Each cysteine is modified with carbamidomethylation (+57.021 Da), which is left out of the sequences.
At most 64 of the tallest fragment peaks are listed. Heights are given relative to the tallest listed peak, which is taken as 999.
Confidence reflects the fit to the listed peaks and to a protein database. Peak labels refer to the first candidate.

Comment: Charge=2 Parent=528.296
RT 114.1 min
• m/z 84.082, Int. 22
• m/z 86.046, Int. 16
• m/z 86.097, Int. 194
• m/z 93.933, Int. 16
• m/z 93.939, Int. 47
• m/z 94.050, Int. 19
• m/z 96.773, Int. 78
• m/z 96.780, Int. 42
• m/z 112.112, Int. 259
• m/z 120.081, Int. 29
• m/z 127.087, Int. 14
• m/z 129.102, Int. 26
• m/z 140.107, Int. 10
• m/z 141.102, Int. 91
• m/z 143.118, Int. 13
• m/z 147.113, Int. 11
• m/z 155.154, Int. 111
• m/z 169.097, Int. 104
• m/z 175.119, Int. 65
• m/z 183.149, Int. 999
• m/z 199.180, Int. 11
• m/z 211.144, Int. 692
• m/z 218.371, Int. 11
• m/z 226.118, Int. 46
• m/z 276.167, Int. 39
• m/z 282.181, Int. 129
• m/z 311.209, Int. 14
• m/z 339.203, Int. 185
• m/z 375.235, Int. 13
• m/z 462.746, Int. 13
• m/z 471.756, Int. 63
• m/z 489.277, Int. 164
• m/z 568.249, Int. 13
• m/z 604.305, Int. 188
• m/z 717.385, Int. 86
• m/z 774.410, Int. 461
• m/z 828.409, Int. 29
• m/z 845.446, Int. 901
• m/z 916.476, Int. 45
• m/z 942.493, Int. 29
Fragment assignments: y1 (175.12); y2 (276.17); y3 (375.24); y4 (489.28); y5 (604.31); y6 (717.39); y7 (774.41); y8 (845.45); y9 (916.48); b1 (140.11); b2 (211.14); b3 (282.18); b4 (339.20); a1 (112.11); a2 (183.15); a4 (311.21); L/I immonium (86.10)
Likeliest peptide: [Delta:H(2)C(2)]-LAAGLDNVTR
Assignment confidence: strong, 85%
Runners-up: none found
Cleavages seen: 9 of 9

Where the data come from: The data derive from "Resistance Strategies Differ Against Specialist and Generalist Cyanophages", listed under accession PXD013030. Protease for the digest: trypsin. For these measurements the instrument was Q Exactive and fragmentation was done by HCD.